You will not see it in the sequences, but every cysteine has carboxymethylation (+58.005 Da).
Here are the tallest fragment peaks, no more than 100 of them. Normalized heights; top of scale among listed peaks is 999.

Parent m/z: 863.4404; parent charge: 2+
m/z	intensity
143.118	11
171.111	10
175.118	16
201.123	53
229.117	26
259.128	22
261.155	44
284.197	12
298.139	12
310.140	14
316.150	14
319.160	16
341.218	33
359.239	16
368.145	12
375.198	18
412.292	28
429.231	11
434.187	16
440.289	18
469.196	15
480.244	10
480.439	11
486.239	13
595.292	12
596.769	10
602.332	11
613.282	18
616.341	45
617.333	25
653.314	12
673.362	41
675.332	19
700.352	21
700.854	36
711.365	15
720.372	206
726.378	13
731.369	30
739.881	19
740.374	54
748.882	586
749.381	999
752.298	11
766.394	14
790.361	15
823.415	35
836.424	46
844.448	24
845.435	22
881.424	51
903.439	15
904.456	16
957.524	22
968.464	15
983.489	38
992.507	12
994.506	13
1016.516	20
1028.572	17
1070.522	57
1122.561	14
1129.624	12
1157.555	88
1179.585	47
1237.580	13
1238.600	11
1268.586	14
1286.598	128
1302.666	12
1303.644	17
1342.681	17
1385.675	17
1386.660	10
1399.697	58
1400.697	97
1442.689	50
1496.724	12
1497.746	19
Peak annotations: 175.118 -> y1, 359.239 -> y3, 602.332 -> y5, 673.362 -> y6, 836.424 -> y7, 983.489 -> y8, 1070.522 -> y9, 1157.555 -> y10, 1286.598 -> y11, 1385.675 -> y12, 1442.689 -> y13, 171.111 -> b2, 284.197 -> b3, 341.218 -> b4, 440.289 -> b5, 1268.586 -> y11-H2O, 143.118 -> a2, 412.292 -> a5
Ranking: {"GLLGVESSFYAQDALR": 0.99}
Formula: C77H120N20O25; Theoretical neutral mass: 1724.8733 Da; Error: -4.1 ppm; Share of listed intensity explained: 17%; Backbone bonds with an ion: 12 of 15; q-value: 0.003; Neutral mass: 1724.866 Da; Order taken from the database: G1-L2, Q12-D13, A14-L15

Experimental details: The sample analysed here came from Sus scrofa. Recorded for this sample: material: small intestinal submucosa; treatment: decellularized (commercial). The proteins were cleaved with trypsin. The mass spectrometer was Orbitrap Fusion.